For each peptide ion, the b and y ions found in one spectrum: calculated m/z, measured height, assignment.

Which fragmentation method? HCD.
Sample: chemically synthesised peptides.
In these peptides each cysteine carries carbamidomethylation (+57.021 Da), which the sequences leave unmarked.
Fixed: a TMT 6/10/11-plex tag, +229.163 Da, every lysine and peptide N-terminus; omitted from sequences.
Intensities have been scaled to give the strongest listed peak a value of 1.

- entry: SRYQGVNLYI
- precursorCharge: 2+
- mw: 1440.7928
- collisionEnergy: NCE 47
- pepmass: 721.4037
#m/z intensità assegnazione
132.102 0.110 y1
295.165 0.200 y2
317.202 0.200 b1
411.227 0.470 b5++
460.761 0.320 b6++
473.303 0.220 b2
517.783 1.000 b7++
636.367 0.230 b3
764.425 0.130 b4
821.447 0.310 b5
920.515 0.160 b6
1034.558 0.440 b7

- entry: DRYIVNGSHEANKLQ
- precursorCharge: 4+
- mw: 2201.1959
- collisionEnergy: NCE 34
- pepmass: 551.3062
#m/z intensità assegnazione
147.076 0.360 y1
251.153 0.050 b2++
260.160 0.120 y2
345.197 0.340 b1
424.561 0.420 b9+++
467.576 0.800 b10+++
491.255 0.420 b11+++
495.782 0.040 b6++
524.293 0.170 b7++
529.269 0.440 b12+++
567.809 1.000 b8++
617.418 0.120 y3
636.338 0.570 b9++
648.355 0.300 b13+++
700.860 0.090 b10++
731.461 0.310 y4
793.400 0.090 b12++
802.498 0.270 y5
931.541 0.100 y6

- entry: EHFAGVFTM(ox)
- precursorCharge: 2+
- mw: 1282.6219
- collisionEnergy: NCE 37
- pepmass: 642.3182
#m/z intensità assegnazione
166.053 0.500 y1
267.101 0.480 y2
357.692 0.230 b4++
359.213 0.160 b1
386.203 0.960 b5++
414.169 0.060 y3
435.737 0.100 b6++
496.272 0.680 b2
509.271 0.020 b7++
643.340 0.350 b3
714.377 0.330 b4
771.399 1.000 b5
870.467 0.450 b6
1017.536 0.110 b7

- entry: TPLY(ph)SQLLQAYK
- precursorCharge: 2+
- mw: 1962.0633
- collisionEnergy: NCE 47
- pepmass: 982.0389
#m/z intensità assegnazione
331.218 1.000 b1
376.276 0.610 y1
428.271 0.030 b2
539.339 0.380 y2
541.355 0.330 b3
610.376 0.280 y3
738.435 0.120 y4
784.384 0.080 b4
851.519 0.090 y5
871.416 0.040 b5
964.603 0.030 y6
999.475 0.090 b6
1112.559 0.020 b7

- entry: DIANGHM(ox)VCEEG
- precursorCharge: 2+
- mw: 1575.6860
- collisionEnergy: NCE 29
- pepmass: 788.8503
#m/z intensità assegnazione
334.124 0.020 y3
345.197 0.100 b1
419.224 0.520 b6++
458.281 0.060 b2
492.742 1.000 b7++
494.155 0.180 y4
529.318 0.090 b3
542.276 0.510 b8++
593.224 0.040 y5
622.292 0.330 b9++
643.361 0.110 b4
686.813 0.440 b10++
700.383 0.190 b5
740.259 0.030 y6
751.334 0.410 b11++
837.442 0.300 b6
877.318 0.030 y7
934.339 0.020 y8
984.477 0.110 b7
1048.382 0.020 y9
1083.545 0.090 b8
1119.419 0.010 y10

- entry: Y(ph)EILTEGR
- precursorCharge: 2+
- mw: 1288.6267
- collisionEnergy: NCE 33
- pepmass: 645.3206
#m/z intensità assegnazione
175.119 0.230 y1
232.140 1.000 y2
361.183 0.100 y3
462.231 0.240 y4
473.200 0.090 b1
575.315 0.100 y5
602.242 0.200 b2
688.399 0.100 y6
715.327 0.250 b3
817.441 0.050 y7
828.411 0.290 b4
929.458 0.070 b5
1058.501 0.190 b6
1115.522 0.080 b7

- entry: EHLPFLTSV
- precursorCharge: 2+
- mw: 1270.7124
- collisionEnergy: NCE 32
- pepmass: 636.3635
#m/z intensità assegnazione
118.086 0.030 y1
205.118 0.210 y2
306.166 0.080 y3
353.708 0.340 b4++
359.213 0.080 b1
419.250 0.020 y4
427.242 1.000 b5++
483.784 0.260 b6++
496.272 0.380 b2
534.308 0.060 b7++
577.824 0.040 b8++
609.356 0.990 b3
663.371 0.050 y6
706.409 0.020 b4
853.477 0.160 b5
966.561 0.080 b6

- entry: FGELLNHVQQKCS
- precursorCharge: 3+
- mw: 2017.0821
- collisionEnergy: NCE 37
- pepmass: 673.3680
#m/z intensità assegnazione
266.081 0.020 y2
377.239 0.060 b1
434.260 0.030 b2
440.231 0.010 y5++
489.766 0.020 y6++
520.790 0.650 b7++
558.295 0.130 y7++
563.303 0.350 b3
570.324 0.170 b8++
615.317 0.020 y8++
623.338 0.270 y3
634.353 0.110 b9++
676.387 0.470 b4
698.383 0.050 b10++
728.401 0.020 y10++
751.397 0.290 y4
789.471 0.380 b5
821.433 0.020 y12++
879.456 0.650 y5
903.514 1.000 b6
978.524 0.250 y6
1040.573 0.050 b7
1115.583 0.030 y7
1139.641 0.020 b8
1229.626 0.020 y8

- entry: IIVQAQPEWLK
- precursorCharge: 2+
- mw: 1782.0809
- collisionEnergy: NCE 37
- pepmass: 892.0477
#m/z intensità assegnazione
343.254 0.770 b1
376.276 0.510 y1
456.338 0.750 b2
489.360 0.280 y2
555.407 0.490 b3
675.439 0.320 y3
683.465 0.510 b4
754.502 0.370 b5
804.482 0.060 y4
882.561 0.480 b6
901.534 1.000 y5
1029.593 0.100 y6
1100.630 0.200 y7
1108.656 0.090 b8
1228.689 0.140 y8
1294.736 0.040 b9
1327.757 0.140 y9
1407.820 0.030 b10
1440.841 0.100 y10

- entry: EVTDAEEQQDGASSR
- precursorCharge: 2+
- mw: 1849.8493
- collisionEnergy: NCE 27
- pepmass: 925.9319
#m/z intensità assegnazione
175.119 0.060 y1
262.151 0.030 y2
349.183 0.040 y3
359.213 0.230 b1
420.220 0.010 y4
458.281 0.180 b2
477.242 1.000 y5
559.329 0.070 b3
592.269 0.040 y6
674.356 0.530 b4
720.327 0.030 y7
745.393 0.060 b5
848.386 0.100 y8
874.436 0.120 b6
977.428 0.070 y9
1003.478 0.090 b7
1106.471 0.030 y10
1177.508 0.230 y11
1259.595 0.030 b9
1374.622 0.200 b10
1393.583 0.050 y13
1502.681 0.010 b12